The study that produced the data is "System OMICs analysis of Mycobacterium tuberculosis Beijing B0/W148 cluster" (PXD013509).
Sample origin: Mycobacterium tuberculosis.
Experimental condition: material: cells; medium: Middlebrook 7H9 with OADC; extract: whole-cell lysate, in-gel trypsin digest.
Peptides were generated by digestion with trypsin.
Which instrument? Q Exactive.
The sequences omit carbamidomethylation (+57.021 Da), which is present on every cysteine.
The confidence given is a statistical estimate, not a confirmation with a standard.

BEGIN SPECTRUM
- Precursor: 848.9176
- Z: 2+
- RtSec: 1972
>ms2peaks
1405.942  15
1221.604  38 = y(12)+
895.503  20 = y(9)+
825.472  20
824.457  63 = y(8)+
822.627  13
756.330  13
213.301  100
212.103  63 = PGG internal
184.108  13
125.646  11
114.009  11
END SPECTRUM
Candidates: {"YTPNPNDAPGGPLVER": "60%"}
Measured neutral mass: 1695.821 Da